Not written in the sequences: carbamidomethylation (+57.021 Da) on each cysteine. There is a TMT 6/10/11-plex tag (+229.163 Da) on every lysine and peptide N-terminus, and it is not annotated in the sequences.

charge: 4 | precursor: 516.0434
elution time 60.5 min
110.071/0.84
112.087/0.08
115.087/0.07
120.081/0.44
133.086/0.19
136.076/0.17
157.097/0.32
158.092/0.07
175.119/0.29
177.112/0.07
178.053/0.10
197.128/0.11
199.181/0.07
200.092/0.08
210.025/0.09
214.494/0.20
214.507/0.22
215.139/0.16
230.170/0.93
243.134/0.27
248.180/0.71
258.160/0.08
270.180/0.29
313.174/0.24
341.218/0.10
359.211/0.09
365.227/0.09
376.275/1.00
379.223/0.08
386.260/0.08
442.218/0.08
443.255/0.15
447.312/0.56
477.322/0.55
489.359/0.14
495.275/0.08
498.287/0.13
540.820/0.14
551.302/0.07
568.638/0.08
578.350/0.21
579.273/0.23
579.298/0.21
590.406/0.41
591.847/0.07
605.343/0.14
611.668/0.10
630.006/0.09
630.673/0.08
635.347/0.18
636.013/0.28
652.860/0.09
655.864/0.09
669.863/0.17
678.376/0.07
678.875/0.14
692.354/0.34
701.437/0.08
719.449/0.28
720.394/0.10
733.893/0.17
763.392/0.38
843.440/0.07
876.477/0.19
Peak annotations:
112.087 → imm(R-17)
230.170 → intact tag
258.160 → b2(2+)
359.211 → b1
376.275 → y1
379.223 → b4(2+)
447.312 → y2
495.275 → b10(3+)
498.287 → b2-17
540.820 → b7-17(2+)
578.350 → y3
605.343 → b8-17(2+)
652.860 → y9(2+)
669.863 → b9-17(2+)
678.376 → b9(2+)
733.893 → b10-17(2+)
843.440 → b12(2+)
Match: ERLEALREEQMAK
Probability correct: 0.99
Alternatives: -
Elemental formula: C82[13C]8H155N23[15N]2O27S | Calculated monoisotopic mass: 2060.1454 Da | Mass error: -0.4 ppm | Bond coverage: 7 of 12 | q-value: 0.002 | Precursor neutral mass: 2060.144 Da

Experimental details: Proteins were proteolysed with trypsin.